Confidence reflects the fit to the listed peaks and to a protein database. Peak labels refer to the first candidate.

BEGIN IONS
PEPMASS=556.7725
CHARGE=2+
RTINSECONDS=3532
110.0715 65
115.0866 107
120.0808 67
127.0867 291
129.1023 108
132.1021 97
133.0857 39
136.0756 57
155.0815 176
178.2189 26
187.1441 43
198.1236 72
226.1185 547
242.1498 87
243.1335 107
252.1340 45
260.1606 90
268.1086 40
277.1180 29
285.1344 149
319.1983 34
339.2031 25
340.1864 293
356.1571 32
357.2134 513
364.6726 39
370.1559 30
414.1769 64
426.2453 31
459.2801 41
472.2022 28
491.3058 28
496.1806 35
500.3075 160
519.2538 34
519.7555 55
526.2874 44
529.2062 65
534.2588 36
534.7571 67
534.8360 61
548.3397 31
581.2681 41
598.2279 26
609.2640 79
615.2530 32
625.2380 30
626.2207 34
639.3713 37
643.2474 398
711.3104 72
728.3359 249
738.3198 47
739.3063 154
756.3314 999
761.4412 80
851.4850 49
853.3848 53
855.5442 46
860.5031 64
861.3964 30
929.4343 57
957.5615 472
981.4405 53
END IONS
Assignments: 132.1021 y1, 260.1606 y2, 357.2134 y3, 285.1344 b2, 414.1769 b3, 529.2062 b4, 643.2474 b5, 756.3314 b6, 853.3848 b7, 981.4405 b8, 242.1498 y2-H2O, 243.1335 y2-NH3, 339.2031 y3-H2O, 340.1864 y3-NH3, 625.2380 b5-H2O, 626.2207 b5-NH3, 738.3198 b6-H2O, 739.3063 b6-NH3, 370.1559 b6-NH3++, 615.2530 a5, 728.3359 a6, 198.1236 internal PQ-CO, 226.1185 internal PQ, 472.2022 internal EDNI, 496.1806 internal HEDN, 110.0715 imm. H, 120.0808 imm. F
Best candidate: FHEDNIPQL
Est. probability: 0.99
Other candidates: -
Chemical formula: C50H73N13O16; Theoretical neutral mass: 1111.5298 Da; Precursor mass error: +0.6 ppm; Bond coverage: 7 of 8; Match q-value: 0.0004; From protein: Phenylalanine-4-hydroxylase (PAH, P00439); Measured neutral mass: 1111.530 Da; Order not shown by the fragments: F1-H2

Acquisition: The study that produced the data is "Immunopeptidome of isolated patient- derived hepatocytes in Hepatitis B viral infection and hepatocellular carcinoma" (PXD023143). The material is from Homo sapiens. Recorded for this sample: extract: HLA-I bound peptides (immunoprecipitation). The workflow contained no protease digestion step. Acquired on Orbitrap Fusion Lumos with HCD.